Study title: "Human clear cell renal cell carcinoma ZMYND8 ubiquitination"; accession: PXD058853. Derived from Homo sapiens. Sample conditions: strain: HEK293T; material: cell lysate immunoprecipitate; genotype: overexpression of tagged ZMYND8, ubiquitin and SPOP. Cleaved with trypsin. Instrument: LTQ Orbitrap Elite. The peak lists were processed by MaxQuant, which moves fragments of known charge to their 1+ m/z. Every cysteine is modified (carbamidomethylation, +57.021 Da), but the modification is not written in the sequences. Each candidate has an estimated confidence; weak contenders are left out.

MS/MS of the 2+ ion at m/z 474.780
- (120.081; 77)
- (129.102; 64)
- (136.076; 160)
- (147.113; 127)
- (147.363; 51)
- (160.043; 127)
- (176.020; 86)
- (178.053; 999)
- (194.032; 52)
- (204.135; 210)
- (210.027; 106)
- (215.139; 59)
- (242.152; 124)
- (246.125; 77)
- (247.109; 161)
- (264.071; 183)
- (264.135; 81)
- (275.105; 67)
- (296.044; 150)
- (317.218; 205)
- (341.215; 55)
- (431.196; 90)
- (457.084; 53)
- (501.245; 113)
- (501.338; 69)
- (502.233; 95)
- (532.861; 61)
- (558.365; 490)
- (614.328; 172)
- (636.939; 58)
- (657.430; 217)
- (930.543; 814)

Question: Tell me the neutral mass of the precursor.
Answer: Neutral mass = 2 × (m/z − 1.00728) = 947.545 Da.

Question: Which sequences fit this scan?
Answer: QYVGAIIGK (near certain)

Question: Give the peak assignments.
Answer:
m/z 129.102: y1-H2O
m/z 136.076: imm Y
m/z 147.113: y1
m/z 204.135: y2
m/z 242.152: internal GAI
m/z 264.135: a2
m/z 275.105: b2-NH3
m/z 317.218: y3
m/z 431.196: b4-NH3
m/z 501.245: b5-H2O
m/z 501.338: y5
m/z 502.233: b5-NH3
m/z 558.365: y6
m/z 614.328: b6-H2O
m/z 657.430: y7